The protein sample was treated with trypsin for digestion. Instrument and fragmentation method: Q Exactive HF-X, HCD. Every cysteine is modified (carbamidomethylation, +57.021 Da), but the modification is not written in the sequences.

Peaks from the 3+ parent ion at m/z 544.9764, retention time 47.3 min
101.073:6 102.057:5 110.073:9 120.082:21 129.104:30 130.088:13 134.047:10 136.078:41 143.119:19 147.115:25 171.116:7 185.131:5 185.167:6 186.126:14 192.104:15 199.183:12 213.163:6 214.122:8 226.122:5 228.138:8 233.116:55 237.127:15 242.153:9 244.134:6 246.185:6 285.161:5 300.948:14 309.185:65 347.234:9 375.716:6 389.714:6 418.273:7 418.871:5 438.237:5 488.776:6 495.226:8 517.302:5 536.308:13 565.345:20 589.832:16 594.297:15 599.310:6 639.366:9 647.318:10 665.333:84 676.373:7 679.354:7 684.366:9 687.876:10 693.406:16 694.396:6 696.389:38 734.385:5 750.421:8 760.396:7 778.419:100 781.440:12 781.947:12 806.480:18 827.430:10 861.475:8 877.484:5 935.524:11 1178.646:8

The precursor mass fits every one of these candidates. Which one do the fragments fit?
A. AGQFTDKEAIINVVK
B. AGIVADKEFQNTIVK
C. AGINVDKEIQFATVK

Pick C, AGINVDKEIQFATVK. Matched b and y ions stand at 3 for A, 5 for B and 15 for C.

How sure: 99%
Fragment matches: {"a2": 101.073, "imm. E": 102.057, "imm. F": 120.082, "y1-H2O": 129.104, "y1-NH3": 130.088, "y1": 147.115, "b3": 242.153, "y2": 246.185, "internal GIN": 285.161, "y3": 347.234, "y4": 418.273, "b5-NH3": 438.237, "y5": 565.345, "y10²⁺": 589.832, "y11²⁺": 639.366, "y6-NH3": 676.373, "y12-NH3²⁺": 687.876, "y6": 693.406, "y12²⁺": 696.389, "y14²⁺": 781.440, "y14²⁺+i": 781.947, "y7": 806.480, "b8": 827.430, "y8": 935.524, "y10": 1178.646}